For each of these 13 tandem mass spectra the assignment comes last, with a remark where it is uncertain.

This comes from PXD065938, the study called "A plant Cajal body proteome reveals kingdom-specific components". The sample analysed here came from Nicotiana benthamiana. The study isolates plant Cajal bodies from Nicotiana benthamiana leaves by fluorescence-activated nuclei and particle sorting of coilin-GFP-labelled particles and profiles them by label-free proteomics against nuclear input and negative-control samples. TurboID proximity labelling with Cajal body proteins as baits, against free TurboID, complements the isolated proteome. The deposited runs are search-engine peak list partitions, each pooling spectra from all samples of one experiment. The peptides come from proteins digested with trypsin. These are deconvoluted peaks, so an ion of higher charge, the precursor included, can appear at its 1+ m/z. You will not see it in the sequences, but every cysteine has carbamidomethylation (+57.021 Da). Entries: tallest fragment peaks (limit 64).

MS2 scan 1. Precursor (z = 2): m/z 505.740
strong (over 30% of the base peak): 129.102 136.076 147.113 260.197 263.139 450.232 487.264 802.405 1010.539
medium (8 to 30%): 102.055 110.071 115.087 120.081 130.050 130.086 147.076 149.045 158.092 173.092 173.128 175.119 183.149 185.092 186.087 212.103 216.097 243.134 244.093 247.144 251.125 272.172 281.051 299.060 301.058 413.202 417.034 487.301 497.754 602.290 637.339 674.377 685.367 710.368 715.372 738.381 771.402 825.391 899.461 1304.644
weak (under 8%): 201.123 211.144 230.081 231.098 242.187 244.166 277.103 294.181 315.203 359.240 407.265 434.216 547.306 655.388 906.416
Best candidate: NADYLCVR - 90%
Modified residues: only the fixed ones
Formula: C42H67N13O14S
Matched peaks:
- immonium Y, 136.076
- a2, 158.092
- y1, 175.119
- b2, 186.087
- y6 2+, 413.202
- y3, 434.216
- y4, 547.306
- y5, 710.368
- y6, 825.391

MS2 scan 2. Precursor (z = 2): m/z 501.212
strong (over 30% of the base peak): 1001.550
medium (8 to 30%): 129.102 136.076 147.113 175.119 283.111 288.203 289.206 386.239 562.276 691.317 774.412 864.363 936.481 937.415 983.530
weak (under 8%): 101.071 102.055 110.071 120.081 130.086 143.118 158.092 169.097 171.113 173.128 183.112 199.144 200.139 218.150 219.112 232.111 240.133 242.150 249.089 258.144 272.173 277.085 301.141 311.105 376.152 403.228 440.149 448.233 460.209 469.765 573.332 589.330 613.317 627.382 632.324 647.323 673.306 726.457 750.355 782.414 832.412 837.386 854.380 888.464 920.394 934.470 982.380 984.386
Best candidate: M(ox)YENCLR - 99%
Modified residues: oxidation on M1
Formula: C40H64N12O14S2
Matched peaks:
- immonium E, 102.055
- immonium Y, 136.076
- y1-NH3, 158.092
- y1, 175.119
- a2, 283.111
- y2, 288.203
- b2, 311.105
- b3-CH4SO, 376.152
- b3, 440.149
- y3, 448.233
- y4, 562.276
- y5-H2O, 673.306
- y5, 691.317
- y6, 854.380

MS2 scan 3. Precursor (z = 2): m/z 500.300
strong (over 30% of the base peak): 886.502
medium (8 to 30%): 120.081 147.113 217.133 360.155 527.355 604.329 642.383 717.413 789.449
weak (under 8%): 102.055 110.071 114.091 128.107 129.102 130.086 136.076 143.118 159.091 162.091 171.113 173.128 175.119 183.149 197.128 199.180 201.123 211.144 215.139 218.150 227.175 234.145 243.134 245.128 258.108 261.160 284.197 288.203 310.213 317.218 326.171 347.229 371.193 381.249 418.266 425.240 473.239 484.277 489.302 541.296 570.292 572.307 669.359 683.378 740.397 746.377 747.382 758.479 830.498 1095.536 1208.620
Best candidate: IPFDPLVAK - 90%
Modified residues: none
Formula: C49H78N10O12
Matched peaks:
- immonium F, 120.081
- y1-H2O, 129.102
- y1-NH3, 130.086
- internal-VA-CO, 143.118
- y1, 147.113
- internal-VA, 171.113
- a2, 183.149
- y2-NH3, 201.123
- b2, 211.144
- internal-PF-CO, 217.133
- y2, 218.150
- internal-PF, 245.128
- internal-LVA, 284.197
- internal-PLV, 310.213
- y3, 317.218
- internal-DPL, 326.171
- internal-PFD, 360.155
- internal-PLVA, 381.249
- internal-DPLV, 425.240
- b4, 473.239
- y5, 527.355
- b5, 570.292
- y6, 642.383
- internal-PFDPLV, 669.359
- b6, 683.378
- y7, 789.449
- y8, 886.502

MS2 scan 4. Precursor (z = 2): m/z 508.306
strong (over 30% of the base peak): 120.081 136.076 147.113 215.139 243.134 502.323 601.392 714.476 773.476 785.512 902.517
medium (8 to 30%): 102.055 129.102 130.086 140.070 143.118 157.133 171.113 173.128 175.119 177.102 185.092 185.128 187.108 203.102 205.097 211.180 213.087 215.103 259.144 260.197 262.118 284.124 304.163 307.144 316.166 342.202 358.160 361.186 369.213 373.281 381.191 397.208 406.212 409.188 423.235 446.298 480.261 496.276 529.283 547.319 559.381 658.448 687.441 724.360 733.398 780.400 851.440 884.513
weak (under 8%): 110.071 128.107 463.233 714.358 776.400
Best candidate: ETVALLELK - 55%; else ETAVLLELK - 30%; else LEAELSLLK - 10%
Matched peaks (first sequence):
- a1, 102.055
- y1-H2O, 129.102
- y1-NH3, 130.086
- y1, 147.113
- a2, 203.102
- b2-H2O, 213.087
- y2, 260.197
- b5-H2O, 496.276
- y4, 502.323
- y7, 785.512

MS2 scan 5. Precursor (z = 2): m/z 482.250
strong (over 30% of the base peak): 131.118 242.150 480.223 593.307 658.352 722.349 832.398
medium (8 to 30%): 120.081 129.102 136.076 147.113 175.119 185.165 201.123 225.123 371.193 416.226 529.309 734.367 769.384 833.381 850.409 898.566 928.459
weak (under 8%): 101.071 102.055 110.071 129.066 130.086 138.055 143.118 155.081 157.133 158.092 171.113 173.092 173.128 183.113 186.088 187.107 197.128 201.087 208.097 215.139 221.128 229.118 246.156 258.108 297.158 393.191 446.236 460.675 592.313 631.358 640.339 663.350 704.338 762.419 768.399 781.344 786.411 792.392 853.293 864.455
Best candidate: LQELSM(ox)AR - 99%
Modified residues: oxidation on M6
Formula: C39H70N12O14S
Matched peaks:
- immonium Q, 101.071
- immonium E, 102.055
- y1-NH3, 158.092
- internal-LS-CO, 173.128
- y1, 175.119
- internal-LS-H2O, 183.113
- internal-LS, 201.123
- b2-NH3, 225.123
- b2, 242.150
- y2, 246.156
- internal-QE, 258.108
- y5 2+, 297.158
- b3, 371.193
- y3, 393.191
- y4-CH4SO, 416.226
- y4, 480.223
- y5-CH4SO, 529.309
- y5, 593.307
- y6-CH4SO, 658.352
- y6-H2O, 704.338
- y6, 722.349
- y7-CH4SO, 786.411
- y7-H2O, 832.398
- y7-NH3, 833.381
- y7, 850.409

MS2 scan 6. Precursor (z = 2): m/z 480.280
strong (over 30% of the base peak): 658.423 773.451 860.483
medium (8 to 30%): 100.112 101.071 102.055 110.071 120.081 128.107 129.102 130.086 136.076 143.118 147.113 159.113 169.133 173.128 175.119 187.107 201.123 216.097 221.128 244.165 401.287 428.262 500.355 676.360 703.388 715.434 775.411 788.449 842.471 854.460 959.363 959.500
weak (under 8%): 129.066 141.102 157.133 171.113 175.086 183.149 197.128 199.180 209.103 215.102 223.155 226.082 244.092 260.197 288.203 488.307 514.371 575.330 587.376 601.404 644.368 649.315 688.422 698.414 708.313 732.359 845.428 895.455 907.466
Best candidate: VSDGTVLLR - 99%
Modified residues: none
Formula: C41H74N12O14
Matched peaks:
- a2, 159.113
- internal-TV-CO, 173.128
- y1, 175.119
- b2, 187.107
- internal-TV, 201.123
- y2, 288.203
- y3, 401.287
- y4, 500.355
- y5, 601.404
- y6, 658.423
- y7, 773.451
- y8-H2O, 842.471
- y8, 860.483

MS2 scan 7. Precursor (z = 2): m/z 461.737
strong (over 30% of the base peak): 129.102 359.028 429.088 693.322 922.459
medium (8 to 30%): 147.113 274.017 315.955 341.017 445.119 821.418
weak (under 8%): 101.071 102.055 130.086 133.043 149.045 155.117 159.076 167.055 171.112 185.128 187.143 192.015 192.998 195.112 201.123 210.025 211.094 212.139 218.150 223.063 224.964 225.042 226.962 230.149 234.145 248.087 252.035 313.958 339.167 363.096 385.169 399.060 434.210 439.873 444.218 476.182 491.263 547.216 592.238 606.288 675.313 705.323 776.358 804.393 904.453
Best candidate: TKSDCIAK - 99%
Modified residues: only the fixed ones
Formula: C37H67N11O14S
Matched peaks:
- y1-H2O, 129.102
- y1-NH3, 130.086
- immonium C(cam), 133.043
- y1, 147.113
- y2-NH3, 201.123
- b2-H2O, 212.139
- y2, 218.150
- b2, 230.149
- internal-SDC, 363.096
- internal-SDCI, 476.182
- y4, 491.263
- b5, 592.238
- y5, 606.288
- y6-H2O, 675.313
- y6, 693.322
- b6, 705.323
- b7, 776.358
- y7-NH3, 804.393
- y7, 821.418
- prec, 922.459

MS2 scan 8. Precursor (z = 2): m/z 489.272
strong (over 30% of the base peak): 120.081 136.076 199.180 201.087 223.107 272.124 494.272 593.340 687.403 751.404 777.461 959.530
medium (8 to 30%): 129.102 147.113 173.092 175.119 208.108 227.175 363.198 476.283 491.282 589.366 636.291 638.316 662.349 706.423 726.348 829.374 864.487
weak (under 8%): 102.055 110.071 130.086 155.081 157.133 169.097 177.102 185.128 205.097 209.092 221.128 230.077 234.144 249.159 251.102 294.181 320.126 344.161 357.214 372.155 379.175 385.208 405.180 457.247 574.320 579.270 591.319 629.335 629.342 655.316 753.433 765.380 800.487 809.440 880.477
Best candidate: AEALVGVYR - 99%
Modified residues: none
Formula: C44H72N12O13
Matched peaks:
- immonium E, 102.055
- immonium Y, 136.076
- a2, 173.092
- y1, 175.119
- b2, 201.087
- b3, 272.124
- a4, 357.214
- b4, 385.208
- y4, 494.272
- y5, 593.340
- y6, 706.423
- y7, 777.461

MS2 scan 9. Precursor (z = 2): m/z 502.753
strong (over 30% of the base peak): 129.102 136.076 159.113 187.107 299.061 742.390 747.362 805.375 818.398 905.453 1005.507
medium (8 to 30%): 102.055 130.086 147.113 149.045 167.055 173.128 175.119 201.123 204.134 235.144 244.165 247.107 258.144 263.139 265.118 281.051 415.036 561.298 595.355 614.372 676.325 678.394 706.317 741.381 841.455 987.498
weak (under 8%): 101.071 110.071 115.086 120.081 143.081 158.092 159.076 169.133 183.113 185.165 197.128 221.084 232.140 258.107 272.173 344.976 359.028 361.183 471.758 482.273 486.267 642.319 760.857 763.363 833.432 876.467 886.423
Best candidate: SVAADSIEGR - 99%
Modified residues: none
Formula: C40H69N13O17
Matched peaks:
- immonium E, 102.055
- y1-NH3, 158.092
- a2, 159.113
- y1, 175.119
- b2, 187.107
- y2, 232.140
- internal-AAD, 258.107
- b3, 258.144
- y3, 361.183
- y5, 561.298
- y6, 676.325
- y7, 747.362
- y8, 818.398

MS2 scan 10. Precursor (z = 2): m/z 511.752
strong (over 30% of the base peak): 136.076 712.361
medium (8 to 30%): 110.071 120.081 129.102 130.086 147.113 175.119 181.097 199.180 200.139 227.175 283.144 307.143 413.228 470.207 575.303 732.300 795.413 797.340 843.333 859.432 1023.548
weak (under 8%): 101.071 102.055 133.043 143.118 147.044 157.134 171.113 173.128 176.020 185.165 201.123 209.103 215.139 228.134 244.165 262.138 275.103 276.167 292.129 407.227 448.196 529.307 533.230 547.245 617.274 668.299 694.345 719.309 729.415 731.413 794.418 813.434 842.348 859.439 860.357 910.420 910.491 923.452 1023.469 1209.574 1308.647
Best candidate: YFHAELDK - 99%
Modified residues: none
Formula: C48H67N11O14
Matched peaks:
- immonium E, 102.055
- immonium H, 110.071
- immonium F, 120.081
- y1-H2O, 129.102
- y1-NH3, 130.086
- immonium Y, 136.076
- y1, 147.113
- y2, 262.138
- a2, 283.144
- b3, 448.196
- y5, 575.303
- y6-H2O, 694.345
- y6, 712.361
- y7, 859.432

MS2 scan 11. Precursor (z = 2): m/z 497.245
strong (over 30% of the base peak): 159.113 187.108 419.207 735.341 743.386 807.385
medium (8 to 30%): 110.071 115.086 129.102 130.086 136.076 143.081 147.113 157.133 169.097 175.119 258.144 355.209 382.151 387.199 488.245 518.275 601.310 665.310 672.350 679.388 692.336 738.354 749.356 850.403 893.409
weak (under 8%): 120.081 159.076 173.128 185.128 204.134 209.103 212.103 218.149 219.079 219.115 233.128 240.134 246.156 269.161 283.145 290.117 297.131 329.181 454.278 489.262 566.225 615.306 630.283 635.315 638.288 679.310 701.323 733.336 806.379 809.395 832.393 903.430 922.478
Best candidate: SVAAM(ox)VPM(ox)R - 99%
Modified residues: oxidation on M5 and oxidation on M8
Formula: C40H72N12O13S2
Matched peaks:
- internal-AA-CO, 115.086
- internal-AA, 143.081
- a2, 159.113
- b2-H2O, 169.097
- y1, 175.119
- b2, 187.108
- internal-AM(ox), 219.079
- b3-H2O, 240.134
- b3, 258.144
- internal-AAM(ox), 290.117
- b4, 329.181
- y3-CH4SO, 355.209
- y3, 419.207
- y4-CH4SO, 454.278
- prec-H2O 2+, 488.245
- y4, 518.275
- y5-CH4SO, 601.310
- y5, 665.310
- y6-CH4SO, 672.350
- y7-CH4SO, 743.386
- y7, 807.385

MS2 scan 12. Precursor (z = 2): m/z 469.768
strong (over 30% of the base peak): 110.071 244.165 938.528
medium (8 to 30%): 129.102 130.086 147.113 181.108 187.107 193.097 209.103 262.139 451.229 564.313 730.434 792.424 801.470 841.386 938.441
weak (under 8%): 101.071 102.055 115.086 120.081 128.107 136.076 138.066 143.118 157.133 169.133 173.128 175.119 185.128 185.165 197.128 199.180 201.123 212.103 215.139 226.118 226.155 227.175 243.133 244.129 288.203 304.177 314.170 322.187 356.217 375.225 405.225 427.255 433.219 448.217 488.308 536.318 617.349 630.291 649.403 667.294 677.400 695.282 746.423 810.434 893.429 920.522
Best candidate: HALELLDK - 99%
Modified residues: none
Formula: C42H71N11O13
Matched peaks:
- immonium E, 102.055
- immonium H, 110.071
- y1-H2O, 129.102
- y1-NH3, 130.086
- y1, 147.113
- internal-AL-CO, 157.133
- a2, 181.108
- internal-AL, 185.128
- internal-LL-CO, 199.180
- b2, 209.103
- internal-LE-CO, 215.139
- b4 2+, 226.118
- internal-LL, 227.175
- internal-LE, 243.133
- y2-H2O, 244.129
- y2, 262.139
- b3-H2O, 304.177
- internal-ALE, 314.170
- b3, 322.187
- internal-LEL, 356.217
- y3, 375.225
- internal-ALEL, 427.255
- b4-H2O, 433.219
- b4, 451.229
- y4, 488.308
- a5, 536.318
- b5, 564.313
- y5, 617.349
- a6, 649.403
- b6, 677.400
- y6, 730.434
- b7, 792.424
- y7, 801.470
- prec, 938.528

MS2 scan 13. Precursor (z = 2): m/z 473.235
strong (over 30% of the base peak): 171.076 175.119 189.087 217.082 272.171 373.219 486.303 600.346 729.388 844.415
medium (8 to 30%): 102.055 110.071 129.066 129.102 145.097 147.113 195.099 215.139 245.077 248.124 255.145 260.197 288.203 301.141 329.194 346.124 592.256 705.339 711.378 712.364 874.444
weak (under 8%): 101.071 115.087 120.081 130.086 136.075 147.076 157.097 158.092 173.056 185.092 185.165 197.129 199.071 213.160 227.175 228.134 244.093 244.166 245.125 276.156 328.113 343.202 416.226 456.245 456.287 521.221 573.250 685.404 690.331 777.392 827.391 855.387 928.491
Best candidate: TDENLTPR - 99%
Modified residues: none
Formula: C38H64N12O16
Matched peaks:
- immonium E, 102.055
- y1-NH3, 158.092
- y1, 175.119
- a2, 189.087
- internal-LT-H2O, 197.129
- b2-H2O, 199.071
- internal-LT, 215.139
- b2, 217.082
- internal-NL, 228.134
- internal-EN, 244.093
- internal-DE, 245.077
- y2-NH3, 255.145
- y2, 272.171
- b3-H2O, 328.113
- b3, 346.124
- y3, 373.219
- y4, 486.303
- b5, 573.250
- y5, 600.346
- y6-H2O, 711.378
- y6-NH3, 712.364
- y6, 729.388
- y7-NH3, 827.391
- y7, 844.415